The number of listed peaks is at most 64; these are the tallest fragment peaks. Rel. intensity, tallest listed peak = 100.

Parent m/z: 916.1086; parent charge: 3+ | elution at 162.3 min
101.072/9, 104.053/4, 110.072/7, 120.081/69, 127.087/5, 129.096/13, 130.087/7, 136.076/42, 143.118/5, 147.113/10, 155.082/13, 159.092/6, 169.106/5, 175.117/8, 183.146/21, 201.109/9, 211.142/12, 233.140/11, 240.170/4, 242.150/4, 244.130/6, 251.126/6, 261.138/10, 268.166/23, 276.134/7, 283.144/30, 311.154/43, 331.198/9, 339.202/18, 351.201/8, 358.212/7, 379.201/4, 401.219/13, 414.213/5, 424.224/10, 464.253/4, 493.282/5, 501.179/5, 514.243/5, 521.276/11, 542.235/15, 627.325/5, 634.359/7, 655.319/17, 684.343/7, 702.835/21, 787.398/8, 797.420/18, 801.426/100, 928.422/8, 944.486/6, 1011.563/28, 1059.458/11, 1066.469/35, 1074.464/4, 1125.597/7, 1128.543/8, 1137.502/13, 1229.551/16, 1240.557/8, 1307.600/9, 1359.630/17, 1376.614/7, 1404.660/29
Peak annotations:
| m/z | ion |
|---|---|
| 101.07 | imm. Q |
| 110.07 | imm. H |
| 120.08 | imm. F |
| 130.09 | y1-NH3 |
| 136.08 | imm. Y |
| 147.11 | y1 |
| 358.21 | int PIF |
| 401.22 | y7 2+ |
| 424.22 | int IFY |
| 493.28 | a4 |
| 521.28 | b4 |
| 542.24 | int PYSGH |
| 634.36 | int PIFYL |
| 655.32 | int PYSGHI |
| 684.34 | b5 |
| 797.42 | b6 |
| 801.43 | y7 |
| 944.49 | b7 |
| 1011.56 | y9 |
| 1125.60 | y10 |
| 1359.63 | b11 |
Peptide call: YPIFYLFQDGDFDNPLPYSGHIK (probable, 90%)
Modifications: none; Theoretical neutral mass: 2745.3115 Da; Precursor mass error: -2.7 ppm; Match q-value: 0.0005; From protein: Endoplasmic reticulum protein 29 (ERP29, F1NRM8); Residues whose order the peaks leave open: Y1-F4, Q8-D11, F12-D13, P15-L16, P17-I22

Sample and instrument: Sampled organism(s): Gallus gallus. Sample details: strain: specific-pathogen-free White Leghorn; material: spleen; time: 4 days post-infection. The peptides result from digestion with trypsin. Instrument | Q Exactive.